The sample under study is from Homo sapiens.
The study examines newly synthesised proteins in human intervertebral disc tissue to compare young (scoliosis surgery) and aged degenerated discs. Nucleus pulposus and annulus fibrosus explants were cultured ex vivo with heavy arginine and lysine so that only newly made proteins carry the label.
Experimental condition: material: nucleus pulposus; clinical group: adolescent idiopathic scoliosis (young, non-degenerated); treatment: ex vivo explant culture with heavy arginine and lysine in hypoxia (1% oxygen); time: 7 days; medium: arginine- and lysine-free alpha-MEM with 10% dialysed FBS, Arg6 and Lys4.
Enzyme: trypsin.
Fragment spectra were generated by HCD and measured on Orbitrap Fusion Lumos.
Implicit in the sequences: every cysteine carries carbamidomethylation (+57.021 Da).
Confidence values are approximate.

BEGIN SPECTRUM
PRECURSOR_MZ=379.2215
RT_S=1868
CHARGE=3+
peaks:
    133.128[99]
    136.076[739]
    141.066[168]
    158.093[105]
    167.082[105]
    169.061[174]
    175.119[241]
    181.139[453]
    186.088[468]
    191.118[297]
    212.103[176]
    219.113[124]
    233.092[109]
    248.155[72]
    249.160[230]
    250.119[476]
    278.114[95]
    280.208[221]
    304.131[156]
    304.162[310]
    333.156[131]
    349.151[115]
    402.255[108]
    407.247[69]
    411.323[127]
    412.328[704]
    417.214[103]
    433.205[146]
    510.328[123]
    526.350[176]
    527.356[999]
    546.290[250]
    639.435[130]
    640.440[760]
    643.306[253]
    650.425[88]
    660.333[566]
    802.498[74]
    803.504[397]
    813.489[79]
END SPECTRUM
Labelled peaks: 136.076: Imm-Y | 158.093: internal AN-28 | 181.139: y1 | 186.088: internal AN | 191.118: a2 | 219.113: b2 | 248.155: internal DK(+4.03) | 250.119: internal NY-28 | 278.114: internal NY | 280.208: y2 | 333.156: b3 | 349.151: internal ANY | 402.255: y6(2+) | 412.328: y3 | 510.328: y4-17 | 527.356: y4 | 640.440: y5 | 803.504: y6
Likeliest peptide: FANYIDK(+4.03)VR(+6.02) - 99%
Modified residues: a SILAC label on K7 and a heavy SILAC label on R9 | Formula: C46[13C]6H76[2H]4N14O14 | Calculated monoisotopic mass: 1134.6431 Da | Mass error: -0.4 ppm | Explained intensity: 63% | Backbone bonds with an ion: 7 of 8 | Protein: Vimentin (VIM, P08670) | Residues: 114-122 | Observed mass: 1134.643 Da